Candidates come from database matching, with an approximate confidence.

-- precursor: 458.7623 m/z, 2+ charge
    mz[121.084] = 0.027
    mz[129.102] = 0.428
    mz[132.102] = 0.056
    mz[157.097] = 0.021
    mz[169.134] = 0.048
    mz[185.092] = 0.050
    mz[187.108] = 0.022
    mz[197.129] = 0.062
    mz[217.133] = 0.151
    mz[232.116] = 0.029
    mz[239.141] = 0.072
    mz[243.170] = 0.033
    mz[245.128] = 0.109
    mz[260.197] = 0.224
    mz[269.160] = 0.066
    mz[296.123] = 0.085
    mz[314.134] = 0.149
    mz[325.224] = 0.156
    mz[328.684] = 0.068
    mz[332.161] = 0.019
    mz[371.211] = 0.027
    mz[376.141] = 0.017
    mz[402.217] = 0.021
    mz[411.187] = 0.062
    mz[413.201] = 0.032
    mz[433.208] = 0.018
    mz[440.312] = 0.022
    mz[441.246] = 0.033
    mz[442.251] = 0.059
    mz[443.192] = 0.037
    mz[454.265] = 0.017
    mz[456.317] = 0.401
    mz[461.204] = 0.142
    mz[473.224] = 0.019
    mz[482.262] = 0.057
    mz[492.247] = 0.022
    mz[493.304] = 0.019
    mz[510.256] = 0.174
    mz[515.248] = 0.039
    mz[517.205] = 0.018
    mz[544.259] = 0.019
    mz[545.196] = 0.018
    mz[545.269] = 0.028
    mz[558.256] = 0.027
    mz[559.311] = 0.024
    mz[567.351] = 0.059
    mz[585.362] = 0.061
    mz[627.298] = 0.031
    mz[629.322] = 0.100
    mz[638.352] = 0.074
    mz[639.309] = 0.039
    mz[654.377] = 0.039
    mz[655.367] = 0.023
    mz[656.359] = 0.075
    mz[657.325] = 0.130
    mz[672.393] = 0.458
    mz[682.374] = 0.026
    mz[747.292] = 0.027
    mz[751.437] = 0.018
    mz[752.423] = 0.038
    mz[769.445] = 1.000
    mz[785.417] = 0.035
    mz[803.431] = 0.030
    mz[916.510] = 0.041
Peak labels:
132.10  y1
157.10  int PS-CO
169.13  int PV-CO
185.09  int PS
197.13  int PV
217.13  a2
243.17  y2-NH3
245.13  b2
260.20  y2
296.12  int PSE-H2O
314.13  int PSE
325.22  int PVK
332.16  b3
411.19  int PSEP
413.20  int SEPV
433.21  a4
443.19  b4-H2O
454.27  int EPVK
456.32  y4
461.20  b4
510.26  int PSEPV
558.26  b5
567.35  y5-H2O
585.36  y5
638.35  int PSEPVK
639.31  b6-H2O
654.38  y6-H2O
655.37  y6-NH3
657.33  b6
672.39  y6
751.44  y7-H2O
752.42  y7-NH3
769.45  y7
785.42  b7
916.51  precursor
Putative IDs: {"FPSEPVKL": "99%"}
Mods: none | Chemical formula: C44H69N9O12 | Precursor mass error: +3.8 ppm | Matched intensity: 74% | Bond coverage: 7 of 7 | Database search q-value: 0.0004 | Organism: Homo sapiens | Neutral mass: 915.510 Da | Order not fixed by the main ion series: none

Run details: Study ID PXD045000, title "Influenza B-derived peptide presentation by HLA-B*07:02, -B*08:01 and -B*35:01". This one is from Homo sapiens. Recorded for this sample: strain: C1R.B*35:01; material: B-lymphoblastoid cells; genotype: transfected with HLA-B*35:01; treatment: uninfected; extract: HLA class I peptides immunopurified with W6/32 antibody; fraction: pool 9. Digestion protocol: none (no protease). The mass spectrometer used for acquisition was Q Exactive.